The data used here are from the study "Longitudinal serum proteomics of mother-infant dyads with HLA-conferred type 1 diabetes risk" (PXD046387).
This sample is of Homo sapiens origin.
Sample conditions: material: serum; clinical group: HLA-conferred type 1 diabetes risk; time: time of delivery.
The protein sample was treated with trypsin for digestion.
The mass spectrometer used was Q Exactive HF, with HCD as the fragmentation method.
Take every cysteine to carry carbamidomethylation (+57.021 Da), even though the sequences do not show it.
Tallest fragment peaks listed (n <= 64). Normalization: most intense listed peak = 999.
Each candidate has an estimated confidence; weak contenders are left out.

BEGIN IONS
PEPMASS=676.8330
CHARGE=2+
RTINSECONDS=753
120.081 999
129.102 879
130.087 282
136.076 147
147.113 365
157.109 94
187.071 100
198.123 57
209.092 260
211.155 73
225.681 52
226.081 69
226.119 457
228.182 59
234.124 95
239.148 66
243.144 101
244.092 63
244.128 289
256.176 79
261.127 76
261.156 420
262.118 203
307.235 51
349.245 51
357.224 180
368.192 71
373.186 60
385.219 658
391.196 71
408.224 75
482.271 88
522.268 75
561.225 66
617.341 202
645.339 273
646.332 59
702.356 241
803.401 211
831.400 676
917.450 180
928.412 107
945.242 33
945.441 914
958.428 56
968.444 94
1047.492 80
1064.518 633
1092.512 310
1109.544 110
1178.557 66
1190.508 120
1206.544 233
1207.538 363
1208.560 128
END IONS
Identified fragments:
m/z 147.113: y1 +K
m/z 261.156: y2 +N
m/z 408.224: y3 +F
m/z 522.268: y4 +N
m/z 968.444: y8
m/z 256.176: b2 +RV
m/z 385.219: b3 +E
m/z 482.271: b4 +P
m/z 645.339: b5 +Y
m/z 702.356: b6 +G
m/z 831.400: b7 +E
m/z 945.441: b8 +N
m/z 1092.512: b9 +F
m/z 1206.544: b10 +N
m/z 129.102: y1-H2O
m/z 130.087: y1-NH3
m/z 243.144: y2-H2O
m/z 244.128: y2-NH3
m/z 391.196: y3-NH3
m/z 1178.557: y10-H2O
m/z 239.148: b2-NH3
m/z 368.192: b3-NH3
m/z 928.412: b8-NH3
m/z 228.182: a2
m/z 357.224: a3
m/z 617.341: a5
m/z 803.401: a7
m/z 917.450: a8
m/z 1064.518: a9
m/z 187.071: internal-GE
m/z 226.081: internal-EN-H2O
m/z 234.124: internal-NF-CO
m/z 244.092: internal-EN
m/z 262.118: internal-NF
m/z 120.081: immonium F
m/z 136.076: immonium Y
Peptide candidates:
1. RVEPYGENFNK - 0.99
Error: -0.5 ppm
Bond coverage: 9 of 10
Taxon: Homo sapiens
Order taken from the database: R1-V2